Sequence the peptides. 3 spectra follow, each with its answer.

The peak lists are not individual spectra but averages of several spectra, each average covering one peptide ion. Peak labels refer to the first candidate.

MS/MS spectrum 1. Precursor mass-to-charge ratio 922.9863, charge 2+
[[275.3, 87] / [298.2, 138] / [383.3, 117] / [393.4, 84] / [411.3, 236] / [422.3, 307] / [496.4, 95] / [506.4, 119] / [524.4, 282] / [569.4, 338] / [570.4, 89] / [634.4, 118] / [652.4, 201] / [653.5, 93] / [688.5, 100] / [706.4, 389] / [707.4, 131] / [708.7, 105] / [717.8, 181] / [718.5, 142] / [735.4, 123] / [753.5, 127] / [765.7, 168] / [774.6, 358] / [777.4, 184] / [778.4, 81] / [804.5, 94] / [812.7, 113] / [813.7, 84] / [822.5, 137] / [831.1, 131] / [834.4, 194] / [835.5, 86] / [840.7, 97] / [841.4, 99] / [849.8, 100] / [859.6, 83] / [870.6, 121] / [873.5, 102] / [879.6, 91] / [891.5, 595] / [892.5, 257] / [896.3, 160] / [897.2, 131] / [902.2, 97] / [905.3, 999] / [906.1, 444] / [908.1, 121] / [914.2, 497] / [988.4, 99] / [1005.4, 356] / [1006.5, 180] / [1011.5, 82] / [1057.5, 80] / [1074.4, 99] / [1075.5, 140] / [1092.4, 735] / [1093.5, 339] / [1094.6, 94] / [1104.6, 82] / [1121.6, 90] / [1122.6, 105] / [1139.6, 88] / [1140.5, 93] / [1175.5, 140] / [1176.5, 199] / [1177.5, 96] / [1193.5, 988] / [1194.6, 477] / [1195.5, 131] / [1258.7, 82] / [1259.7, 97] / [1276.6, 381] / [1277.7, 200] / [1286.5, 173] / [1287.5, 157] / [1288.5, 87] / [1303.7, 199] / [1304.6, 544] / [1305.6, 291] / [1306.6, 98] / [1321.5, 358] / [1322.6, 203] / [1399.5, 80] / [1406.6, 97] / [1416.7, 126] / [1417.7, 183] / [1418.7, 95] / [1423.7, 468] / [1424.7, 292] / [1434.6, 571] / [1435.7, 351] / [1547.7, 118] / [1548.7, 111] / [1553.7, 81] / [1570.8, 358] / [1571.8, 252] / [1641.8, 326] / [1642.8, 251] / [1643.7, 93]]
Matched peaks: 1193.5 y12+; 1092.4 y11+; 891.5 y9+; 1434.6 y14+; 914.2 precursor-H2O++; 1194.6 y12+ isotope; 1423.7 b14+; 706.4 y6+; 1276.6 b13+; 774.6 y15++; 1321.5 y13+; 1570.8 b15+; 1005.4 y10+; 1435.7 y14+ isotope; 1093.5 y11+ isotope; 569.4 y5+; 1641.8 b16+; 422.3 y4+; 1424.7 b14+ isotope; 524.4 b5+; 892.5 y9+ isotope; 1571.8 b15+ isotope; 1642.8 b16+ isotope; 411.3 b4+; 1322.6 y13+ isotope; 652.4 b6+; 1277.7 b13+ isotope; 1176.5 y12-NH3+; 834.4 y8+; 777.4 y7+; 1417.7 y14-NH3+; 717.8 y14++; 1006.5 y10+ isotope; 1175.5 y12-H2O+; 1075.5 y11-NH3+; 298.2 b3+; 822.5 b8-H2O+; 707.4 y6+ isotope; 831.1 y16++; 753.5 b7+; 1416.7 y14-H2O+; 735.4 b7-H2O+; 506.4 b5-H2O+; 1547.7 y15+; 634.4 b6-H2O+; 383.3 a4+; 1548.7 y15+ isotope; 1122.6 b12-NH3+; 988.4 y10-NH3+; 1259.7 b13-NH3+; 1406.6 b14-NH3+; 1177.5 y12-NH3+ isotope; 1418.7 y14-NH3+ isotope; 496.4 a5+; 653.5 b6+ isotope; 879.6 y17++; 1121.6 b12-H2O+; 570.4 y5+ isotope; 1139.6 b12+; 275.3 y3+; 835.5 y8+ isotope; 1011.5 b10+; 1258.7 b13-H2O+; 1553.7 b15-NH3+; 778.4 y7+ isotope
Best candidate: SPIILQTSNGGAHFFAGK
Conf.: 0.99
Mods: none
Protein's organism: Schizosaccharomyces pombe

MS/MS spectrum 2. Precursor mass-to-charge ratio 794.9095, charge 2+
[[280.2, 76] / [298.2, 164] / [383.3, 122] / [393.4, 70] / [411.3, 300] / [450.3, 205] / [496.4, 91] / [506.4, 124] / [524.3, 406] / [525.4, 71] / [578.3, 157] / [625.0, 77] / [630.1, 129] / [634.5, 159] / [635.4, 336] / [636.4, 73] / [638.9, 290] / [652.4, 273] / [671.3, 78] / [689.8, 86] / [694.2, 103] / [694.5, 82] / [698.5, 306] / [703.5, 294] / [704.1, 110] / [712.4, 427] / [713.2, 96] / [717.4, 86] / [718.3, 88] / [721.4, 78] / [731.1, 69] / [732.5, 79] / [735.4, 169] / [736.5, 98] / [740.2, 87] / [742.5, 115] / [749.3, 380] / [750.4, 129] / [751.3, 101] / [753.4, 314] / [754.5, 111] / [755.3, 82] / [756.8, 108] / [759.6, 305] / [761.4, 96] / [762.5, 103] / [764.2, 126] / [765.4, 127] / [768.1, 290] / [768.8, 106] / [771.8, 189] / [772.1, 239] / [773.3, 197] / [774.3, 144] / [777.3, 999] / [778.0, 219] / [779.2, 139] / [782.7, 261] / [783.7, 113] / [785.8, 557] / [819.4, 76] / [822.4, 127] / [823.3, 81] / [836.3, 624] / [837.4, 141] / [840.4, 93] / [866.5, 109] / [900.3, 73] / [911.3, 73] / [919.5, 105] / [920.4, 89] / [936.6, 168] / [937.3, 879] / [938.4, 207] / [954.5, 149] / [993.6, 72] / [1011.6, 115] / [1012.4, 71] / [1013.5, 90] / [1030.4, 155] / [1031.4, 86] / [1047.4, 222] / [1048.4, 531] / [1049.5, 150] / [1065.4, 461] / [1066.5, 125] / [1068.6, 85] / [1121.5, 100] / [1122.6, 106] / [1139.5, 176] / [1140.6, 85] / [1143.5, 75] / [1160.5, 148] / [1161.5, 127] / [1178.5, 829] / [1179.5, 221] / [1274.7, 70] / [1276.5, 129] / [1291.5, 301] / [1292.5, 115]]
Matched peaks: 937.3 y9+; 1178.5 y11+; 836.3 y8+; 785.8 precursor-H2O++; 1048.4 y10-NH3+; 1065.4 y10+; 712.4 b14++; 524.3 b5+; 749.3 y7+; 635.4 y6+ or b6-NH3+; 753.4 b7+; 1291.5 y12+; 411.3 b4+; 652.4 b6+; 1047.4 y10-H2O+; 1179.5 y11+ isotope; 938.4 y9+ isotope; 450.3 y3+; 1139.5 b12+; 735.4 b7-H2O+; 298.2 b3+; 578.3 y5+; 1049.5 y10-NH3+ isotope; 954.5 b9+; 1160.5 y11-H2O+; 837.4 y8+ isotope; 750.4 y7+ isotope; 822.4 b8-H2O+; 1066.5 y10+ isotope; 383.3 a4+; 1011.6 b10+; 1292.5 y12+ isotope; 754.5 b7+ isotope; 1121.5 b12-H2O+; 736.5 b7-H2O+ isotope; 840.4 b8+; 496.4 a5+; 1140.6 b12+ isotope; 1068.6 b11+; 823.3 b8-H2O+ isotope; 819.4 y8-NH3+; 280.2 b3-H2O+; 993.6 b10-H2O+; 1012.4 b10+ isotope; 525.4 b5+ isotope; 393.4 b4-H2O+; 1274.7 y12-NH3+
Best candidate: SPIILQTSNGGAHFF
Conf.: 0.99
Mods: none
Protein's organism: Schizosaccharomyces pombe

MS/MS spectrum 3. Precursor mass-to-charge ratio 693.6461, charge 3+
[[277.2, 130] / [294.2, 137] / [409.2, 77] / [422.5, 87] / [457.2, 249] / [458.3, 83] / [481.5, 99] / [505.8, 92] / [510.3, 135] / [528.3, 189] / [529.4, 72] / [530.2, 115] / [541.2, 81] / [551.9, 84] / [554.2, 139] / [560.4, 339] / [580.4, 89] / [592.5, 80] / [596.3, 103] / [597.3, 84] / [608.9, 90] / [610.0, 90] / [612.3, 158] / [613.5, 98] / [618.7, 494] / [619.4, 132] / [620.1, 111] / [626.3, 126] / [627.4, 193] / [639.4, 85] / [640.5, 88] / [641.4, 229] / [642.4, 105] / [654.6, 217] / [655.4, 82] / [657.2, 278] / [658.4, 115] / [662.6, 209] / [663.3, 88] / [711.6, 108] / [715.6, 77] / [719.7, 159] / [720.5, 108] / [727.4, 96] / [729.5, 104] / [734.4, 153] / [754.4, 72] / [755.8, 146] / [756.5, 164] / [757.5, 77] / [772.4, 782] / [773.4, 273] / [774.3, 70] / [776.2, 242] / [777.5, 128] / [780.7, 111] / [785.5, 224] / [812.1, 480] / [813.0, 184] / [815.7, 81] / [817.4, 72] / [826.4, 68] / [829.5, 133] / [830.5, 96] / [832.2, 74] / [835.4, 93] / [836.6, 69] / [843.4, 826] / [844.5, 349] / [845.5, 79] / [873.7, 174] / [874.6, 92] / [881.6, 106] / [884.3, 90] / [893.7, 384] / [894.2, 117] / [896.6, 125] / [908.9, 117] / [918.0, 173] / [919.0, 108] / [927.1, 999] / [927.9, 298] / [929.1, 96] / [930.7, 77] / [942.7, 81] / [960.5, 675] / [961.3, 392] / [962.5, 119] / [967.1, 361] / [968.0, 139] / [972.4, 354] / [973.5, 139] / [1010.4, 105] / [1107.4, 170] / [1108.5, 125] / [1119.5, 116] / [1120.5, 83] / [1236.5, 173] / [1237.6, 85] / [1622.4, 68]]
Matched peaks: 927.1 y15++; 843.4 y7+; 772.4 y6+; 960.5 b8+; 618.7 b10++; 812.1 b14++; 893.7 b15++; 967.1 b16++; 972.4 y8+; 844.5 y7+ isotope; 560.4 y9++; 657.2 y5+; 773.4 y6+ isotope; 457.2 y3+; 641.4 b5+; 785.5 y13++; 654.6 b11++; 662.6 y11++; 528.3 y4+; 1236.5 b10+; 756.5 b6+; 973.5 y8+ isotope; 554.2 b9++; 294.2 y2+; 510.3 b4+; 277.2 y2-NH3+; 1119.5 y9+; 642.4 b5+ isotope; 1237.6 b10+ isotope; 458.3 y3+ isotope; 1120.5 y9+ isotope; 757.5 b6+ isotope; 754.4 y6-H2O+; 529.4 y4+ isotope; 826.4 y7-NH3+
Best candidate: LLPWMDGM(+15.99)FEADEAYFK
Conf.: 0.98
Mods: oxidation on M8
Protein's organism: Schizosaccharomyces pombe

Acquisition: Sample from Schizosaccharomyces pombe. The fragmentation method was CID. Fragments were measured at unit resolution, so match them within 0.5 m/z.